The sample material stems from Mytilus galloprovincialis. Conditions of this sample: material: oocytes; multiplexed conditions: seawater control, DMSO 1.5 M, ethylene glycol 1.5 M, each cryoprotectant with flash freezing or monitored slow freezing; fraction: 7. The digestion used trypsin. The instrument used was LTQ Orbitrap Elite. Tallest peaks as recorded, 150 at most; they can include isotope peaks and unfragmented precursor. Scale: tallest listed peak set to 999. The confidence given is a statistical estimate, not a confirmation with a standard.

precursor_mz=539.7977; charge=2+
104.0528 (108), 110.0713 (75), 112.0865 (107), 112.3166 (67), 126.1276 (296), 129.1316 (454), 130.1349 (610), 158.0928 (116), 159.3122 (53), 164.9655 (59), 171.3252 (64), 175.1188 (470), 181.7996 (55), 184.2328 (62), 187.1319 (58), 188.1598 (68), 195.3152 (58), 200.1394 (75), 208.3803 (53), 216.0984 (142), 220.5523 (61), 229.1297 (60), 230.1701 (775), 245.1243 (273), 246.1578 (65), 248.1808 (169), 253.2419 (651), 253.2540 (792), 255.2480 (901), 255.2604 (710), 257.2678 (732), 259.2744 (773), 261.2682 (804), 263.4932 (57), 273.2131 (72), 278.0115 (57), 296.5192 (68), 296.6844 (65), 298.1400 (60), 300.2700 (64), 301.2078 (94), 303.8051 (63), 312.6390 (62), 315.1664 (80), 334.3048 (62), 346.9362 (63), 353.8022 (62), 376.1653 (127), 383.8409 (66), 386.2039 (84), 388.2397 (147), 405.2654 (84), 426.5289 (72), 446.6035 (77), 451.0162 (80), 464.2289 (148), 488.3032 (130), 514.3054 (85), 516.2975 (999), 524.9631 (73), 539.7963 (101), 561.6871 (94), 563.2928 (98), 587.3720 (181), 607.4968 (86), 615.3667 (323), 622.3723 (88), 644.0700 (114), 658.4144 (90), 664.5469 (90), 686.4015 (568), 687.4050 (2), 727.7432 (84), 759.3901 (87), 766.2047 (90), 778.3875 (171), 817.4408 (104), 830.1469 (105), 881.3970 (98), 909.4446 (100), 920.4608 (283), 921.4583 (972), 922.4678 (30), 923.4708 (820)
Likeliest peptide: [TMT6plex]-ASQVAMSR
Confidence: 0.99
Mods: a TMT 6/10/11-plex tag on the N-terminus
Calculated monoisotopic mass: 1077.5804 Da
Intensity explained: 38%
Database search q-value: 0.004
Source protein: Aconitate hydratase, mitochondrial (MGAL_10B008954, A0A8B6CGZ3)
Residues: 31-38
Termini: one end was not made by the enzyme
Stretches of unproven order: none
Fragment ions: M immonium at 104.0528 | R-NH3 immonium at 112.0865 | reporter at 126.1276 | reporter at 129.1316 | reporter at 130.1349 | y1-NH3+ at 158.0928 | y1+ at 175.1188 | intact tag at 230.1701 | y2-NH3+ at 245.1243 | a1+ at 273.2131 | b1+ at 301.2078 | int SQV at 315.1664 | y3-NH3+ at 376.1653 | int SQVA at 386.2039 | b2+ at 388.2397 | y4+ at 464.2289 | a3+ at 488.3032 | b3+ at 516.2975 | prec++ at 539.7963 | y5+ at 563.2928 | a4+ at 587.3720 | b4+ at 615.3667 | b5+ at 686.4015 | b5+ isotope at 687.4050 | y7+ at 778.3875 | b6+ at 817.4408